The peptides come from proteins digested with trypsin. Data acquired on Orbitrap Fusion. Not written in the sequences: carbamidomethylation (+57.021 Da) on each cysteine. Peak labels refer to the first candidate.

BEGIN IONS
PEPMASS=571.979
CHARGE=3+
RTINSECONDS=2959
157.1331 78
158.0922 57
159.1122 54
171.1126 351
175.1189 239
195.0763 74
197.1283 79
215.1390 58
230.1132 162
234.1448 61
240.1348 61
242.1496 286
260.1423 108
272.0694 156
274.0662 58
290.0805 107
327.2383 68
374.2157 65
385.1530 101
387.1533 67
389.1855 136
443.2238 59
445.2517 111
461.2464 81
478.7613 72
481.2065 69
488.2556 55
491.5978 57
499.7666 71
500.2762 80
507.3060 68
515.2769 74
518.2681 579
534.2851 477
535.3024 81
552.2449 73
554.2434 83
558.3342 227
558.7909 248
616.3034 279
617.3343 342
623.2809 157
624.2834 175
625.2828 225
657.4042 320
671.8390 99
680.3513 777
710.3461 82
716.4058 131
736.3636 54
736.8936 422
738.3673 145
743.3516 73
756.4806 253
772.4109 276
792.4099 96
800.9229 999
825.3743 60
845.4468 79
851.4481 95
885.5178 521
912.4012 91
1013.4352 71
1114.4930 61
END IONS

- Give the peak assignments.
  y1-NH3+: 158.09
b2+: 171.11
y1+: 175.12
b3+: 242.15
y4+: 461.25
y13+++: 491.60
b9++: 499.77
y14+++: 515.28
y5+: 518.27
y15+++: 534.29
y10++: 558.79
y11++: 616.30
y6+: 617.33
y12-NH3++: 671.84
y12++: 680.35
y7+: 716.41
y13++: 736.89
y14++: 772.41
y15-NH3++: 792.41
y15++: 800.92
y8+: 845.45

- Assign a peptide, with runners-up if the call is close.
  IGAIKDRDEVVGNATR, 0.99
Probable second peptide in the scan: TQIEETTSDYDREK/3 at m/z 572.26, with b2+ 230.11, y5+ 710.35, y6+ 825.37, y7+ 912.40, y9+ 1114.49